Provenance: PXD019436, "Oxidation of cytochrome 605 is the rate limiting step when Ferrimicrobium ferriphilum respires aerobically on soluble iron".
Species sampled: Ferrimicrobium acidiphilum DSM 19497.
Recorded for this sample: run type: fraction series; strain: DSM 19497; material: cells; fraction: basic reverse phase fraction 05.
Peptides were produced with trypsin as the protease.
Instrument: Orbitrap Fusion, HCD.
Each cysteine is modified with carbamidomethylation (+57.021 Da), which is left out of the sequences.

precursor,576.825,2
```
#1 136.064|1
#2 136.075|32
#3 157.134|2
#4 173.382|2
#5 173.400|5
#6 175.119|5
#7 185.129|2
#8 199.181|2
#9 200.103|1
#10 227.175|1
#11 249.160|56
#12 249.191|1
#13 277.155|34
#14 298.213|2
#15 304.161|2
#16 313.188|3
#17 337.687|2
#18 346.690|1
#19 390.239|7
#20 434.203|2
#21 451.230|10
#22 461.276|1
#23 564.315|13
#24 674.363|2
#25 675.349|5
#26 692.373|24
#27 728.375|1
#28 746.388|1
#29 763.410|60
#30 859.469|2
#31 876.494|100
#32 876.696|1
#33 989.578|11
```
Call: YLLAQLFER
P(correct): 99%
Mods: none; Elemental formula: C55H85N13O14; Explained intensity: 97%; Source protein: Uncharacterized protein (FEAC_02160, A0A0D8FY12); Residues: 300-308; Species: Ferrimicrobium acidiphilum; Stretches of unproven order: none
Peaks accounted for:
Imm-Y: 136.08
LA-CO internal: 157.13
y1: 175.12
LA internal: 185.13
LL-CO internal: 199.18
AQ internal: 200.10
LL internal: 227.18
a2: 249.16
b2: 277.16
LLA internal: 298.21
y2: 304.16
LAQ internal: 313.19
y5-H2O++: 337.69
y5++: 346.69
b3: 390.24
y3-NH3: 434.20
y3: 451.23
b4: 461.28
y4: 564.32
y5-H2O: 674.36
y5-NH3: 675.35
y5: 692.37
y6-NH3: 746.39
y6: 763.41
y7-NH3: 859.47
y7: 876.49
y8: 989.58